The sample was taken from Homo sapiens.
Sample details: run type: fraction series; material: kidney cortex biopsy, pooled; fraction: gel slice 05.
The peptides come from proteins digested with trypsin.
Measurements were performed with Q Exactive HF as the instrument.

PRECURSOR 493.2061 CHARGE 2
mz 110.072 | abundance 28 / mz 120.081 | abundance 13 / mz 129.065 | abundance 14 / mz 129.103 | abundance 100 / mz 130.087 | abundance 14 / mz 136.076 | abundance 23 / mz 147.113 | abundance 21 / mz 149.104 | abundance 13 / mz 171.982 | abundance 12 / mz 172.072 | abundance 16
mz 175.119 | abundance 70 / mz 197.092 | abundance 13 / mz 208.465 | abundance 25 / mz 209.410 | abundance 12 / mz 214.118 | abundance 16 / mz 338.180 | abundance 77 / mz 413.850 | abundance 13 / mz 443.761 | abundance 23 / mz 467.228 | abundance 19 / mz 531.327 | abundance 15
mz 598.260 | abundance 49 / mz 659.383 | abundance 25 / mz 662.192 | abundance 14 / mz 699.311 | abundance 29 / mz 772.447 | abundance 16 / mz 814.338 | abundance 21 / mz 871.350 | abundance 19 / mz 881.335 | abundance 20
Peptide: NGDTMEYR - 0.99
Chemical formula: C39H60N12O16S
Precursor mass error: +0.6 ppm
Intensity explained: 44%
From protein: Talin-1 (TLN1, Q9Y490)
Location: 75-82
Precursor neutral mass: 984.398 Da
Labelled peaks:
175.119 → y1 +R
338.180 → y2 +Y
467.228 → y3 +E
598.260 → y4 +M
699.311 → y5 +T
814.338 → y6 +D
871.350 → y7 +G
172.072 → b2 +NG
136.076 → imm(Y)